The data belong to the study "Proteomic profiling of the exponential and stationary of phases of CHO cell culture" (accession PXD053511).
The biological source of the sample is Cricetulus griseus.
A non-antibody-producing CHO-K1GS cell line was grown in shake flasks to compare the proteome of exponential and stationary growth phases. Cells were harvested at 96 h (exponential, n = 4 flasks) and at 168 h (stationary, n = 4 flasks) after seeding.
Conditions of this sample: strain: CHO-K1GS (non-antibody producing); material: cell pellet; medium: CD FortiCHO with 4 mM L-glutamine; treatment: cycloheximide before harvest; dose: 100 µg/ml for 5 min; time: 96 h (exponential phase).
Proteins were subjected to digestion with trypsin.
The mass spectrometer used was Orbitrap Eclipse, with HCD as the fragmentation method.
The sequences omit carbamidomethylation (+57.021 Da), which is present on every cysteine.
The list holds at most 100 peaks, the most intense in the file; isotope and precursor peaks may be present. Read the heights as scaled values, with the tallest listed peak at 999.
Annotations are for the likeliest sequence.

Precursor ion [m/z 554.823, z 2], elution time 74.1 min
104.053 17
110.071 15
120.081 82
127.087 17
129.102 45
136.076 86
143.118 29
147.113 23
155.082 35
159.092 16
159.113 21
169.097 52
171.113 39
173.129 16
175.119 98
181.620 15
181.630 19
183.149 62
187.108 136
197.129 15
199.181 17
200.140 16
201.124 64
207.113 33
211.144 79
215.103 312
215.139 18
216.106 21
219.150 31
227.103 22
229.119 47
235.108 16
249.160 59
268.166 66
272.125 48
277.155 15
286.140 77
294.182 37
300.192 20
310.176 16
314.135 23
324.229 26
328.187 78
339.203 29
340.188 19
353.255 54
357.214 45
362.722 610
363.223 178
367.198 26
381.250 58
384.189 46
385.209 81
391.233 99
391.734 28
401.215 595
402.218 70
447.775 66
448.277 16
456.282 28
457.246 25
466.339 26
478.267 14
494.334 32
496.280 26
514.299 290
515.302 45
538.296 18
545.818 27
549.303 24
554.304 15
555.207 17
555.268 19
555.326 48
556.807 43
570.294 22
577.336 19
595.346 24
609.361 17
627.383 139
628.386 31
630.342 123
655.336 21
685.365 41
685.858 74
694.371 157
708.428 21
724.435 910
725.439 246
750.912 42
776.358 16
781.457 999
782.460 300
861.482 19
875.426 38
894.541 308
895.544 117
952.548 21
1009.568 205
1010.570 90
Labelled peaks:
ion	m/z
y1 +R	175.119
y3 +PE	401.215
y4 +L	514.299
y5 +L	627.383
y6 +P	724.435
y6++	362.722
y7 +G	781.457
y7++	391.233
y8 +L	894.541
y8++	447.775
y9 +D	1009.568
b2 +VD	215.103
b3 +L	328.187
b4 +G	385.209
b6 +PL	595.346
b7 +L	708.428
y3-NH3	384.189
b3-H2O	310.176
b4-H2O	367.198
b6-H2O	577.336
a2	187.108
a3	300.192
a4	357.214
parent-H2O++	545.818
int. GP-CO	127.087
int. LG-CO	143.118
int. GP	155.082
int. LG	171.113
int. PL-CO	183.149
int. DL-CO	201.124
int. PL	211.144
int. PE	227.103
int. DL	229.119
int. LGP	268.166
int. DLG	286.140
int. PLL	324.229
int. LPE	340.188
int. LGPL	381.250
b2 isotope	216.106
y6++ isotope	363.223
y7++ isotope	391.734
y3 isotope	402.218
y8++ isotope	448.277
y4 isotope	515.302
y5 isotope	628.386
y6 isotope	725.439
y7 isotope	782.460
y8 isotope	895.544
y9 isotope	1010.570
Rank 1: VDLGPLLPER
Certainty: very high
PTMs: none | Monoisotopic mass: 1107.6288 Da | Precursor neutral mass: 1107.631 Da | Residues the ladder does not order: P8-E9